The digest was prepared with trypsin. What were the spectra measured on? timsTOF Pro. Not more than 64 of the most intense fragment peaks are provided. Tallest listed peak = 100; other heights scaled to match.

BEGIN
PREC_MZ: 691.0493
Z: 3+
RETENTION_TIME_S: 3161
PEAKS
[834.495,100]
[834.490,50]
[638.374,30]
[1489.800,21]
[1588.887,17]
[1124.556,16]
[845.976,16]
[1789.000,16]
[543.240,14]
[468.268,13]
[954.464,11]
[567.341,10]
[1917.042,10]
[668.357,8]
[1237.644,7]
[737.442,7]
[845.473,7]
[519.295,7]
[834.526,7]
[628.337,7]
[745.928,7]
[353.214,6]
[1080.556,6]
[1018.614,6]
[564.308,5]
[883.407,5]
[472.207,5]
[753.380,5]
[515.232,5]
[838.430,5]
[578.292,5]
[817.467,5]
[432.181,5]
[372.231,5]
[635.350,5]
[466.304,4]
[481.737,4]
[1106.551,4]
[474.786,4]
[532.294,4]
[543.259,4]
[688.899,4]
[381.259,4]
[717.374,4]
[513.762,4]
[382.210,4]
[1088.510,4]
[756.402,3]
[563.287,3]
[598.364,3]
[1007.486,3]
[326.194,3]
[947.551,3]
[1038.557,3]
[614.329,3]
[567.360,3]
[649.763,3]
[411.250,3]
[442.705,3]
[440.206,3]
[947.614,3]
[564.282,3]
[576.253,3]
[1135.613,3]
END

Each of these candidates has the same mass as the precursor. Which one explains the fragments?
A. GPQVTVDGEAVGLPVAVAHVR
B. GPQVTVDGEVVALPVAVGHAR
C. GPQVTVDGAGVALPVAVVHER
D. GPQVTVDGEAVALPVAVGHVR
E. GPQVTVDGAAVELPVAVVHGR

GPQVTVDGEAVALPVAVGHVR, choice D. Tally of matched b and y ions: 10 for A, 7 for B, 6 for C, 17 for D and 13 for E.

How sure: confident, 99%
Explained peaks: y8 834.495; y6 638.374; y15 1489.800; y16 1588.887; b12 1124.556; y18 1789.000; y4 468.268; b10 954.464; y5 567.341; y19 1917.042; b13 1237.644; y7 737.442; y17(2+) 845.473; y10 1018.614; b6-H2O 564.308; b9 883.407; y8-NH3 817.467; b12-H2O 1106.551; b4 382.210; y3 411.250